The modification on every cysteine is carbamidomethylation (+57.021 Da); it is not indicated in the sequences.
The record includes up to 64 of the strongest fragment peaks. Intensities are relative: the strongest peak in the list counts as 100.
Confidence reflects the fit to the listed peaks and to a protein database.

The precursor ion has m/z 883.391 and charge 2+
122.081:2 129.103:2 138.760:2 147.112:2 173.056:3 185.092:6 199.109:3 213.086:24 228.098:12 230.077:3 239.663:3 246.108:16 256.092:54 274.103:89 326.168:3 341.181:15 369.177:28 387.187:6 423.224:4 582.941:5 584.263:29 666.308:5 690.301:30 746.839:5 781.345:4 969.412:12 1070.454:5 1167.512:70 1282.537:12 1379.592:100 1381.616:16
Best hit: DGTLPDPTSTDNEEFK 99%
Modified residues: none
Chemical formula: C74H112N18O32
Bond coverage: 11 of 15
From protein: Adenosylhomocysteinase (AHC3, B8C553)
Position in protein: 157-172
Neutral mass: 1764.767 Da
Residues whose order the peaks leave open: D1-G2, S9-T10, N12-E13, E14-F15
Peak labels:
| m/z | ion |
|---|---|
| 147.112 | y1 |
| 423.224 | y3 |
| 666.308 | y5 |
| 781.345 | y6 |
| 969.412 | y8 |
| 1070.454 | y9 |
| 1167.512 | y10 |
| 584.263 | y10(2+) |
| 1282.537 | y11 |
| 1379.592 | y12 |
| 690.301 | y12(2+) |
| 746.839 | y13(2+) |
| 173.056 | b2 |
| 274.103 | b3 |
| 387.187 | b4 |
| 129.103 | y1-H2O |
| 256.092 | b3-H2O |
| 369.177 | b4-H2O |
| 246.108 | a3 |
| 185.092 | int. PD-CO |
| 199.109 | int. PT |
| 213.086 | int. PD |
| 230.077 | int. DN |
| 326.168 | int. LPD |

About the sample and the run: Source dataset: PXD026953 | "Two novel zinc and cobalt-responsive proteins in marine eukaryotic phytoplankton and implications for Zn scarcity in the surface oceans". Proteolysis was carried out with trypsin. These spectra were measured on Q Exactive.